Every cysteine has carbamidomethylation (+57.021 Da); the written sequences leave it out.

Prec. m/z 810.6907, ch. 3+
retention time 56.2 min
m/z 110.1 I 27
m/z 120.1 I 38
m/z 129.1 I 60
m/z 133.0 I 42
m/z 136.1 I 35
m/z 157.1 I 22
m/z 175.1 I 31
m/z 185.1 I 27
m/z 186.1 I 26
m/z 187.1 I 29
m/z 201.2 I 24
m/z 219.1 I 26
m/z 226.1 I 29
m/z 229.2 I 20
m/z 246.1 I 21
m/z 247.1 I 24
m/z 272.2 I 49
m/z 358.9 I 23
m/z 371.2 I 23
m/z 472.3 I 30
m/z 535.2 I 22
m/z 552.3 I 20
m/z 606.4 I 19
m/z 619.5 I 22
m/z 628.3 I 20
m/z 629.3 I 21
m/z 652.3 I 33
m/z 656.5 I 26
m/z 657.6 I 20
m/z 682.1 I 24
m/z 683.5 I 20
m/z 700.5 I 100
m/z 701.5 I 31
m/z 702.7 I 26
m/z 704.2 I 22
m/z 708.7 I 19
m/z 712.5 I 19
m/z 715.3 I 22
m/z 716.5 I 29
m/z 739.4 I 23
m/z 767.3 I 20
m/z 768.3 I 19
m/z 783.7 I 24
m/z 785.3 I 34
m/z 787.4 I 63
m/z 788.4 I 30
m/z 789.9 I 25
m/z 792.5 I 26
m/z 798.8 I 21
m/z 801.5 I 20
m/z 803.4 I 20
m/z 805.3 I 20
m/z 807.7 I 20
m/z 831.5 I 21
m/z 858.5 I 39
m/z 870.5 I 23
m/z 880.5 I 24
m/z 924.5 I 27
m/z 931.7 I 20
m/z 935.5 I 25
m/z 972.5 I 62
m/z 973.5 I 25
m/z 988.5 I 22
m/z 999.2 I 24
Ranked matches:
  VFCNM(+15.99)ETGETCINASPMTVPR (near certain)
Modified residues: oxidation on M5; Molecular formula: C99H160N28O35S4; Monoisotopic mass: 2429.0484 Da; Mass error: +0.8 ppm; Explained intensity: 34%; Cleavages seen: 9 of 20; Order taken from the database: V1-F2, C3-I12, P16-M17
Fragment annotation:
* 175.1 = y1
* 272.2 = y2
* 371.2 = y3
* 472.3 = y4
* 700.5 = y6
* 787.4 = y7
* 858.5 = y8
* 972.5 = y9
* 247.1 = b2
* 157.1 = y1-H2O
* 229.2 = b2-H2O
* 219.1 = a2
* 120.1 = Imm-F
* 701.5 = y6 iso1
* 788.4 = y7 iso1
* 973.5 = y9 iso1

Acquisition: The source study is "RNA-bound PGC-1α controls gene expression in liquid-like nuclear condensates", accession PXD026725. The sample under study is from Mus musculus. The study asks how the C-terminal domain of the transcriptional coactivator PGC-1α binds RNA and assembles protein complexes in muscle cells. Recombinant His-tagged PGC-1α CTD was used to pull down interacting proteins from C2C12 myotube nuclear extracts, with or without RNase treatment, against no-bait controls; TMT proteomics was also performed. Digested with trypsin. Low-resolution MS/MS; allow 0.5 m/z on fragment masses.